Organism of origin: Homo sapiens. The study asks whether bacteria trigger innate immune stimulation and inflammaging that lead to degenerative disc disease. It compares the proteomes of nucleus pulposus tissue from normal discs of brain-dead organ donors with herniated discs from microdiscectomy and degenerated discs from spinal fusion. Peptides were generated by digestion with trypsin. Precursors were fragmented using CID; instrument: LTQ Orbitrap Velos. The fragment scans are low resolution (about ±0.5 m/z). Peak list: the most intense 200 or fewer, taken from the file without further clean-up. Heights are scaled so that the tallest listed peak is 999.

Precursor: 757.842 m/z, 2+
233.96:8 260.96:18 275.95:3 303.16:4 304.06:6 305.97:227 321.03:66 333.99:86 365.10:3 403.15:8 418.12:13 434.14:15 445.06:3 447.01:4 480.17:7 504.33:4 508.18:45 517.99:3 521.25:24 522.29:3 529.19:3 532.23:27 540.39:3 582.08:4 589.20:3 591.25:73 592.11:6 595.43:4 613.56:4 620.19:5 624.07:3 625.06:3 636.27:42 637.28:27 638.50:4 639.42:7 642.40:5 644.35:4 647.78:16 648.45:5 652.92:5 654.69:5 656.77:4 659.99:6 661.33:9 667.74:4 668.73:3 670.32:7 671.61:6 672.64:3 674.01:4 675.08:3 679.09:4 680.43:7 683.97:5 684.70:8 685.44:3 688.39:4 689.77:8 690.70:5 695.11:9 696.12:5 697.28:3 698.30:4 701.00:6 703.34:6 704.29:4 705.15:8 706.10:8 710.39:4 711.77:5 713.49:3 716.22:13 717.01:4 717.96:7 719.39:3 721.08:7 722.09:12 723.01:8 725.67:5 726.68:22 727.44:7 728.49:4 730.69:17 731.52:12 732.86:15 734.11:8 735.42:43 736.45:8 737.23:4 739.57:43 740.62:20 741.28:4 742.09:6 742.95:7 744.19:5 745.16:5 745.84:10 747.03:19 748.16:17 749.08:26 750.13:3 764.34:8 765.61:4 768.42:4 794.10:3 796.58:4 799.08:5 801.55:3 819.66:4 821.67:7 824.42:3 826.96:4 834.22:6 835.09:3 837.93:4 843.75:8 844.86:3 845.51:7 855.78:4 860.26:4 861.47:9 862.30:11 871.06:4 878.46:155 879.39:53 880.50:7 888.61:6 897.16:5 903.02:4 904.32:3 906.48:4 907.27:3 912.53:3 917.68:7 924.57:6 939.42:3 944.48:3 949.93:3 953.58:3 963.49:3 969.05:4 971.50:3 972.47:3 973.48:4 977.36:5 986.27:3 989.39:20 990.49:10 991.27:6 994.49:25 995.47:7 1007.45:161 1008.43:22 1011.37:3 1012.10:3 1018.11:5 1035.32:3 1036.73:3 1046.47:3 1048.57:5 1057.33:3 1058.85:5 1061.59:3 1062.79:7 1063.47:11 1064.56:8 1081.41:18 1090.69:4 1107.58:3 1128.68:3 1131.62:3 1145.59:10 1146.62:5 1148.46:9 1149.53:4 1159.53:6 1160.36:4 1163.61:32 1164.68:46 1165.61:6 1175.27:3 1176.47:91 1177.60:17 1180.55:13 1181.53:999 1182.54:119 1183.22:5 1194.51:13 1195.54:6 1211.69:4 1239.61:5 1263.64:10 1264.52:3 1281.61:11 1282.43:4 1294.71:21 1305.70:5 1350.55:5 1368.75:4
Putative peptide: [Carbamidomethyl]-YIC[Propionamide]ENQDSISSK
Match confidence: 0.75
Next best: anything else (confidence 0.25)
Observed mass: 1513.669 Da
Peak annotations:
mz,ion
321.03,y3
333.99,b2
508.18,b3
521.25,y5
522.29,y5 M+1
591.25,y10^2+
636.27,y6
637.28,b4
749.08,parent-H2O^2+
878.46,y8
879.39,b6
880.50,b6 M+1
994.49,b7
995.47,b7 M+1
1007.45,y9
1008.43,y9 M+1
1163.61,y10-H2O
1176.47,b9-H2O
1177.60,b9-H2O M+1
1181.53,y10
1182.54,y10 M+1
1294.71,y11